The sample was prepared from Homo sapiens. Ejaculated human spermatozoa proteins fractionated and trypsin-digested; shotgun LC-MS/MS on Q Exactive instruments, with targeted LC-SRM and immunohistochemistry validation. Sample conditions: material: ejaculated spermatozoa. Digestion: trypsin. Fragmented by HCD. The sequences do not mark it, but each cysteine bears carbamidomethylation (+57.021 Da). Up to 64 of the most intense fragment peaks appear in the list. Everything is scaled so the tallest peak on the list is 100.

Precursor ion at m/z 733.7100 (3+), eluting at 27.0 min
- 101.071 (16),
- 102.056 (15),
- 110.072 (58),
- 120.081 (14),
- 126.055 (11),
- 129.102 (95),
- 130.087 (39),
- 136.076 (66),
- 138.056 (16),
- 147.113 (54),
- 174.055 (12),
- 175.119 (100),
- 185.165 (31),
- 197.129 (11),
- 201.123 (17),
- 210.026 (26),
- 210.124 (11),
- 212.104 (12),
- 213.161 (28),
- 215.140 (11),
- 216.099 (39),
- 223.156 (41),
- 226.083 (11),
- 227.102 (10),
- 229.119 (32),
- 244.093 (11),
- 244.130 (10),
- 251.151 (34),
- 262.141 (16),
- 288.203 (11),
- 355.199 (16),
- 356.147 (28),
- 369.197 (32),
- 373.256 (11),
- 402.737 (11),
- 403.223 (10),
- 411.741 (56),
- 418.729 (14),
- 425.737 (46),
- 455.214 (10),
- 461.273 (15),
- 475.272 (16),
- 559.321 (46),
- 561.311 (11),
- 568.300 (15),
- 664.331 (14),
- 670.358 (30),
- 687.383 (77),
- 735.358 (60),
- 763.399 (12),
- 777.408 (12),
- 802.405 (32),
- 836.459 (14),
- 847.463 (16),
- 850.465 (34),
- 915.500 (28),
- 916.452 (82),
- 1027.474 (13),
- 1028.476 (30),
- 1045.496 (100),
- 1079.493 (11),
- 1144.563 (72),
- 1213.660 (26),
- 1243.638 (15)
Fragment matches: 1045.496 y9, 175.119 y1, 916.452 y8, 687.383 y6, 1144.563 y10, 559.321 y5, 802.405 y7, 1028.476 y9-NH3, 670.358 y6-NH3, 356.147 int PEE, 101.071 immonium Q, 355.199 int KPE, 568.300 int PEEVL, 1243.638 y11, 102.056 immonium E, 1027.474 y9-H2O, 373.256 y3, 455.214 int PEEV
Call: (ac)-M(ox)AKPEEVLVVENDQGEVVR
Assignment confidence: 0.90
Not ruled out: none close
PTMs: acetylation on the N-terminus and oxidation on M1
Calculated mass: 2198.0889 Da
Error: +8.8 ppm
Share of listed intensity explained: 38%
Backbone bonds with an ion: 9 of 18
From protein: Exportin-1 (XPO1, O14980)
Residues: 424-442
Protein's organism: Homo sapiens
Residues the ladder does not order: M1-L8, G15-E16